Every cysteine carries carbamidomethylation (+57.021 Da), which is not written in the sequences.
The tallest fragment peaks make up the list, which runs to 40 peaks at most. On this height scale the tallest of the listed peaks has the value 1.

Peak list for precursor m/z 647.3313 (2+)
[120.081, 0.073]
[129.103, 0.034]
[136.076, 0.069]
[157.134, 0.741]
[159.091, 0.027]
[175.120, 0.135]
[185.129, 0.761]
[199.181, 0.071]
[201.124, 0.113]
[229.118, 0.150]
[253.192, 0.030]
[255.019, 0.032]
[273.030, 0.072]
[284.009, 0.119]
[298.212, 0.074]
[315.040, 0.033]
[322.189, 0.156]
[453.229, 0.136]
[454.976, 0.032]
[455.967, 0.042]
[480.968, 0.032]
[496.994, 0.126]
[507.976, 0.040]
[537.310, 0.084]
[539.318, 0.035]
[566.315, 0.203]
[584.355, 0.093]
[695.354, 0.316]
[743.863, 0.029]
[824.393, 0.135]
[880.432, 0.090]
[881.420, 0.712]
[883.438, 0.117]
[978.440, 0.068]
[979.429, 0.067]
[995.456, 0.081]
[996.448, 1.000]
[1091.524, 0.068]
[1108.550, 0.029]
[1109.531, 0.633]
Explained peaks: y8 at 996.448; b2 at 185.129; a2 at 157.134; y7 at 881.420; y9 at 1109.531; y5 at 695.354; y4 at 566.315; y2 at 322.189; internal-LD at 229.118; y3 at 453.229; y6 at 824.393; y1 at 175.120; internal-LD-CO at 201.124; b3 at 298.212; imm(F) at 120.081; y9-H2O at 1091.524; y8-H2O at 978.440; y8-NH3 at 979.429
Assignment: ALLDGQ[+0.9840]ELMFR
ID confidence: 0.99
PTMs: deamidation on Q6
Mass error: +3.5 ppm
Backbone bonds with an ion: 9 of 10
Protein match: Inhibitor of nuclear factor kappa-B kinase subunit epsilon (IKBKE, Q14164)
Taxon: Homo sapiens
Order not shown by the fragments: A1-L2

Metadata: Source species: Homo sapiens. Enzyme used for proteolysis: trypsin. MS2 fragmentation method: HCD.